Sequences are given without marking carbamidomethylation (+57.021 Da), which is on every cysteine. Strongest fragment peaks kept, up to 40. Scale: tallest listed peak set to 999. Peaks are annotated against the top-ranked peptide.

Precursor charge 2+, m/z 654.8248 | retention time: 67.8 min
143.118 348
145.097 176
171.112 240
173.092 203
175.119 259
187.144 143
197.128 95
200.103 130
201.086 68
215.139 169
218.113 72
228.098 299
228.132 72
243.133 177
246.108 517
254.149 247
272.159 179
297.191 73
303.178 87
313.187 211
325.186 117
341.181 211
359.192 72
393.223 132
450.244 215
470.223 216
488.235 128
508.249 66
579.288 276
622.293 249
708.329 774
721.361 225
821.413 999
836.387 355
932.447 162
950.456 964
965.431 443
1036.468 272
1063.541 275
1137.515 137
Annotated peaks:
* 175.119 = y1 +R
* 303.178 = y2 +Q
* 450.244 = y3 +F
* 579.288 = y4 +E
* 708.329 = y5 +E
* 821.413 = y6 +I
* 950.456 = y7 +E
* 1063.541 = y8 +L
* 246.108 = b3 +SGT
* 359.192 = b4 +L
* 488.235 = b5 +E
* 932.447 = y7-H2O
* 228.098 = b3-H2O
* 341.181 = b4-H2O
* 470.223 = b5-H2O
* 218.113 = a3
* 187.144 = int. TL-CO
* 197.128 = int. TL-H2O
* 215.139 = int. TL
* 243.133 = int. LE
* 254.149 = int. GTL-H2O
* 272.159 = int. GTL
Proposed peptide: SGTLEIEEFQR [very strong, 99%]
Modified residues: none
Formula: C56H89N15O21
Precursor error: -0.5 ppm
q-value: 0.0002
Observed mass: 1307.635 Da
Order not shown by the fragments: S1-T3

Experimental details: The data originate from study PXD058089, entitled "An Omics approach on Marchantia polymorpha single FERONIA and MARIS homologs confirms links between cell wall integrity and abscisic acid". Species: Marchantia polymorpha. Enzymatic digestion was performed using trypsin. Measured on Q Exactive Plus (HCD).